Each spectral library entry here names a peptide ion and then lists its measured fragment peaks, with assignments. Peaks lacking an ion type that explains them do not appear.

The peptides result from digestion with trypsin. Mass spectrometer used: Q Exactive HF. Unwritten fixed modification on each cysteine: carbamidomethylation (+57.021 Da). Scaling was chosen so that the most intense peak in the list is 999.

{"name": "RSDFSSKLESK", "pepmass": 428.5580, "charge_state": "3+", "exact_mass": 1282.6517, "ions": {"120.081": [859, "Imm-F"], "129.102": [999, "y1-H2O+"], "130.087": [155, "y1-NH3+"], "147.113": [267, "y1+"], "215.139": [44, "LE-CO internal"], "216.134": [145, "y2-H2O+"], "234.145": [415, "y2+"], "243.136": [61, "LE internal"], "294.176": [63, "y5-NH3++"], "345.178": [116, "y3-H2O+"], "359.168": [679, "b3+"], "363.188": [71, "y3+"], "389.722": [51, "y7++"], "422.552": [108, "prec-H2O+++"], "452.237": [155, "b8-H2O++"], "461.243": [102, "b8++"], "463.257": [46, "y8++"], "476.273": [229, "y4+"], "506.237": [241, "b4+"], "525.764": [56, "b9++"], "569.280": [49, "b10++"], "575.261": [84, "b5-H2O+"], "593.267": [162, "b5+"], "604.366": [98, "y5+"], "652.308": [118, "a6+"], "662.294": [47, "b6-H2O+"], "680.302": [239, "b6+"], "691.402": [89, "y6+"], "778.435": [56, "y7+"], "808.402": [93, "b7+"]}}
Probability correct: 99%

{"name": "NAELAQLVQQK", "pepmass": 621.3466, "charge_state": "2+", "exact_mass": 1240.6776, "ions": {"129.102": [999, "y1-H2O+"], "130.086": [198, "y1-NH3+"], "147.113": [275, "y1+"], "158.093": [466, "a2+"], "186.088": [704, "b2+"], "200.102": [114, "AQ internal"], "213.160": [122, "LV internal"], "258.145": [103, "y2-NH3+"], "315.130": [392, "b3+"], "385.218": [190, "y3-H2O+"], "386.204": [243, "y3-NH3+"], "403.229": [121, "y3+"], "502.294": [166, "y4+"], "615.388": [264, "y5+"], "743.433": [126, "y6+"], "814.481": [407, "y7+"], "927.557": [237, "y8+"], "1056.620": [134, "y9+"]}}
Probability correct: 99%

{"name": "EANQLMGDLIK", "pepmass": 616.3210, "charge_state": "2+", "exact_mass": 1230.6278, "ions": {"129.102": [647, "y1-H2O+"], "130.086": [380, "y1-NH3+"], "147.113": [736, "y1+"], "173.092": [399, "a2+"], "183.076": [408, "b2-H2O+"], "201.087": [198, "b2+"], "260.198": [397, "y2+"], "286.140": [216, "GDL internal"], "287.138": [82, "a3+"], "297.119": [490, "b3-H2O+"], "304.097": [161, "MGD internal"], "314.145": [348, "ANQ internal"], "356.192": [77, "NQL internal"], "373.281": [178, "y3+"], "399.223": [150, "GDLI internal"], "417.180": [264, "LMGD internal"], "425.179": [389, "b4-H2O+"], "443.192": [90, "b4+"], "538.258": [133, "b5-H2O+"], "545.329": [603, "y5+"], "676.370": [999, "y6+"], "789.458": [619, "y7+"], "900.491": [172, "y8-NH3+"], "917.505": [106, "y8+"], "1014.530": [257, "y9-NH3+"], "1031.550": [220, "y9+"]}}
Probability correct: 99%

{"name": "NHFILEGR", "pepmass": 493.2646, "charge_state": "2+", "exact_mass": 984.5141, "ions": {"120.081": [169, "Imm-F"], "158.092": [123, "y1-NH3+"], "175.120": [332, "y1+"], "224.114": [112, "a2+"], "232.140": [343, "y2+"], "235.082": [670, "b2-NH3+"], "252.109": [727, "b2+"], "261.161": [89, "FI internal"], "285.134": [77, "HF internal"], "361.183": [95, "y3+"], "382.150": [83, "b3-NH3+"], "399.179": [152, "b3+"], "436.245": [185, "y7++"], "474.260": [144, "y4+"], "484.268": [72, "prec-H2O++"], "587.350": [430, "y5+"], "734.419": [999, "y6+"]}}
Probability correct: 99%